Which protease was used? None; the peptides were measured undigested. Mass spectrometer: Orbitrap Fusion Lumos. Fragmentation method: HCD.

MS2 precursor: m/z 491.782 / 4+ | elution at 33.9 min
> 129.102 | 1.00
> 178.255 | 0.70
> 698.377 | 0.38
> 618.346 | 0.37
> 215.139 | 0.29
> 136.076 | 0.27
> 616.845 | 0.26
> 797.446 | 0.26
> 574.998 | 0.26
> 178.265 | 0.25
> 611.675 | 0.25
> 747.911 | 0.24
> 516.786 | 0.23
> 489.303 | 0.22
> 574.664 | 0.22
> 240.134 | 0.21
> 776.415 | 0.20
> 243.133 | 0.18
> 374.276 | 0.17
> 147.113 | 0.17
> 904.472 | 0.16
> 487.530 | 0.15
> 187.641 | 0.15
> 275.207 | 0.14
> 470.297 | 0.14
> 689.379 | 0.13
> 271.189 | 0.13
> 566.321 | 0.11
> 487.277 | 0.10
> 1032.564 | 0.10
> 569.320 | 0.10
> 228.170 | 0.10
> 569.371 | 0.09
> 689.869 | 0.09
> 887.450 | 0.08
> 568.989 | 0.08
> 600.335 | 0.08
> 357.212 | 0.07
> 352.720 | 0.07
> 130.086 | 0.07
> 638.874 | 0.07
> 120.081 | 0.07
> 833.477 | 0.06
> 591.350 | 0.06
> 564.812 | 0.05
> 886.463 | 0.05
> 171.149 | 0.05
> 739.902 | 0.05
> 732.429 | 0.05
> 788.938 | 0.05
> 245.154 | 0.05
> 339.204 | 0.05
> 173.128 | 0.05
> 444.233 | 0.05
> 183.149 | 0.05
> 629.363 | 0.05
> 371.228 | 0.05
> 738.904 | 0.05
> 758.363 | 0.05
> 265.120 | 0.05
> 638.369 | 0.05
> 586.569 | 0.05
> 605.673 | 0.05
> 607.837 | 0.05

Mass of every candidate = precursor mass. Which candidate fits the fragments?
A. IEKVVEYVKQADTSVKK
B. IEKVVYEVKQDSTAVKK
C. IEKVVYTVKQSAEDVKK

IEKVVYTVKQSAEDVKK, choice C. Number of matched b and y ions: 12 for A, 14 for B and 24 for C.

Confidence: high
Interpreted peaks:
129.102: y1-H2O
130.086: y1-NH3
136.076: imm(Y)
147.113: y1
187.641: y3^2+
215.139: a2
228.170: KV internal
243.133: b2
245.154: y4^2+
265.120: YT internal
275.207: y2
339.204: EKV-H2O internal
357.212: EKV internal
371.228: b3
374.276: y3
470.297: b4
487.277: precursor-H2O^4+
487.530: precursor-NH3^4+
489.303: y4
516.786: y9^2+
566.321: y10^2+
574.664: y15^3+
574.998: y15^3+ iso1
600.335: y5-H2O
607.837: y11-H2O^2+
616.845: y11^2+
618.346: y5
629.363: b11-H2O^2+
638.369: b11^2+
638.874: b11^2+ iso1
689.379: y6
689.869: y12-NH3^2+
698.377: y12^2+
732.429: b6
738.904: y13-H2O^2+
747.911: y13^2+
776.415: y7
788.938: y14-NH3^2+
797.446: y14^2+
833.477: b7
886.463: y8-H2O
887.450: y8-NH3
904.472: y8
1032.564: y9